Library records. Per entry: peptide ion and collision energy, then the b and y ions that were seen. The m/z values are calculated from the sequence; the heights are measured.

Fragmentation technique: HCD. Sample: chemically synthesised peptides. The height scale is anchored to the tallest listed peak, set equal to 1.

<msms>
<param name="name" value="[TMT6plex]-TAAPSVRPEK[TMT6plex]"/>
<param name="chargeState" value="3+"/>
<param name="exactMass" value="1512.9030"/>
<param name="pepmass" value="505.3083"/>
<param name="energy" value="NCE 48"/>
<ms2>
<p mz="301.689" intensity="0.07" ann="y3^2+"/>
<p mz="331.218" intensity="0.33" ann="b1"/>
<p mz="376.276" intensity="0.45" ann="y1"/>
<p mz="379.740" intensity="0.02" ann="y4^2+"/>
<p mz="402.255" intensity="0.67" ann="b2"/>
<p mz="429.274" intensity="0.04" ann="y5^2+"/>
<p mz="456.777" intensity="0.03" ann="b7^2+"/>
<p mz="473.292" intensity="1.00" ann="b3"/>
<p mz="521.316" intensity="0.06" ann="y7^2+"/>
<p mz="556.835" intensity="0.04" ann="y8^2+"/>
<p mz="569.825" intensity="0.02" ann="b9^2+"/>
<p mz="570.345" intensity="0.06" ann="b4"/>
<p mz="592.353" intensity="0.05" ann="y9^2+"/>
<p mz="602.371" intensity="0.61" ann="y3"/>
<p mz="657.377" intensity="0.27" ann="b5"/>
<p mz="756.445" intensity="0.05" ann="b6"/>
<p mz="1041.625" intensity="0.04" ann="y7"/>
<p mz="1112.662" intensity="0.02" ann="y8"/>
</ms2>
</msms>

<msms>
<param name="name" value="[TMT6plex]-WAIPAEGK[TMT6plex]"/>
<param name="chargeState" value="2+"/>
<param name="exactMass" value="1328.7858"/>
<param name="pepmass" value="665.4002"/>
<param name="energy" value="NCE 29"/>
<ms2>
<p mz="365.718" intensity="0.01" ann="y5^2+"/>
<p mz="376.276" intensity="0.02" ann="y1"/>
<p mz="416.250" intensity="0.17" ann="b1"/>
<p mz="433.297" intensity="0.13" ann="y2"/>
<p mz="487.287" intensity="0.34" ann="b2"/>
<p mz="562.340" intensity="0.03" ann="y3"/>
<p mz="600.371" intensity="0.80" ann="b3"/>
<p mz="633.377" intensity="0.03" ann="y4"/>
<p mz="730.430" intensity="1.00" ann="y5"/>
<p mz="768.461" intensity="0.02" ann="b5"/>
<p mz="843.514" intensity="0.11" ann="y6"/>
<p mz="897.503" intensity="0.05" ann="b6"/>
<p mz="914.551" intensity="0.14" ann="y7"/>
</ms2>
</msms>

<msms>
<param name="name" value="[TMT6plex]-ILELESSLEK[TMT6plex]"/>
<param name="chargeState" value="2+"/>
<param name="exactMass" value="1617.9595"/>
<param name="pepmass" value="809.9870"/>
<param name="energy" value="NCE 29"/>
<ms2>
<p mz="343.254" intensity="0.91" ann="b1"/>
<p mz="376.276" intensity="0.73" ann="y1"/>
<p mz="456.338" intensity="0.64" ann="b2"/>
<p mz="505.318" intensity="0.27" ann="y2"/>
<p mz="585.381" intensity="0.82" ann="b3"/>
<p mz="618.402" intensity="0.18" ann="y3"/>
<p mz="698.465" intensity="0.45" ann="b4"/>
<p mz="705.434" intensity="0.36" ann="y4"/>
<p mz="792.466" intensity="0.91" ann="y5"/>
<p mz="827.508" intensity="0.73" ann="b5"/>
<p mz="914.540" intensity="0.18" ann="b6"/>
<p mz="921.509" intensity="0.55" ann="y6"/>
<p mz="1001.572" intensity="0.18" ann="b7"/>
<p mz="1034.593" intensity="0.73" ann="y7"/>
<p mz="1163.636" intensity="0.45" ann="y8"/>
<p mz="1243.698" intensity="0.45" ann="b9"/>
<p mz="1276.720" intensity="1.00" ann="y9"/>
</ms2>
</msms>

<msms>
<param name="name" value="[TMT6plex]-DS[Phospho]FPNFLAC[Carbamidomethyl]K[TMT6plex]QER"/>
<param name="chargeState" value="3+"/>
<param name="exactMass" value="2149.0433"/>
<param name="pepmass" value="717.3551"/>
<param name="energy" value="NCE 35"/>
<ms2>
<p mz="175.119" intensity="0.80" ann="y1"/>
<p mz="304.162" intensity="0.07" ann="y2"/>
<p mz="345.197" intensity="1.00" ann="b1"/>
<p mz="395.243" intensity="0.07" ann="y4^2+"/>
<p mz="432.220" intensity="0.14" ann="y3"/>
<p mz="475.258" intensity="0.12" ann="y5^2+"/>
<p mz="510.777" intensity="0.13" ann="y6^2+"/>
<p mz="512.195" intensity="0.20" ann="b2"/>
<p mz="567.319" intensity="0.10" ann="y7^2+"/>
<p mz="640.853" intensity="0.21" ann="y8^2+"/>
<p mz="659.264" intensity="0.06" ann="b3"/>
<p mz="697.874" intensity="0.07" ann="y9^2+"/>
<p mz="746.401" intensity="0.90" ann="y10^2+"/>
<p mz="819.935" intensity="0.82" ann="y11^2+"/>
<p mz="870.360" intensity="0.22" ann="b5"/>
<p mz="923.952" intensity="0.06" ann="b11^2+"/>
<p mz="949.509" intensity="0.81" ann="y5"/>
<p mz="988.473" intensity="0.09" ann="b12^2+"/>
<p mz="1017.428" intensity="0.12" ann="b6"/>
<p mz="1020.546" intensity="0.26" ann="y6"/>
<p mz="1133.630" intensity="0.12" ann="y7"/>
<p mz="1491.794" intensity="0.09" ann="y10"/>
</ms2>
</msms>

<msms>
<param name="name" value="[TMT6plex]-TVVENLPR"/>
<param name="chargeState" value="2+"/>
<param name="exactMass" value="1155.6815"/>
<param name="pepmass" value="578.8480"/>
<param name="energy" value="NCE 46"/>
<ms2>
<p mz="175.119" intensity="0.52" ann="y1"/>
<p mz="272.172" intensity="0.70" ann="y2"/>
<p mz="331.218" intensity="0.70" ann="b1"/>
<p mz="385.256" intensity="0.12" ann="y3"/>
<p mz="430.286" intensity="1.00" ann="b2"/>
<p mz="499.299" intensity="0.40" ann="y4"/>
<p mz="529.355" intensity="0.79" ann="b3"/>
<p mz="628.341" intensity="0.08" ann="y5"/>
<p mz="658.397" intensity="0.99" ann="b4"/>
<p mz="727.410" intensity="0.18" ann="y6"/>
<p mz="772.440" intensity="0.55" ann="b5"/>
<p mz="826.478" intensity="0.10" ann="y7"/>
<p mz="885.524" intensity="0.03" ann="b6"/>
</ms2>
</msms>

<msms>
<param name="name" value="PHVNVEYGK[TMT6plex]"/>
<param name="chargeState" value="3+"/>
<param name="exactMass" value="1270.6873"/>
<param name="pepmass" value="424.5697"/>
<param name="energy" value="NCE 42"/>
<ms2>
<p mz="224.619" intensity="0.04" ann="b4^2+"/>
<p mz="235.119" intensity="1.00" ann="b2"/>
<p mz="334.187" intensity="0.19" ann="b3"/>
<p mz="376.276" intensity="0.24" ann="y1"/>
<p mz="433.297" intensity="0.93" ann="y2"/>
<p mz="448.230" intensity="0.33" ann="b4"/>
<p mz="519.295" intensity="0.09" ann="y7^2+"/>
<p mz="547.299" intensity="0.08" ann="b5"/>
<p mz="596.361" intensity="0.30" ann="y3"/>
<p mz="676.341" intensity="0.02" ann="b6"/>
<p mz="725.403" intensity="0.01" ann="y4"/>
</ms2>
</msms>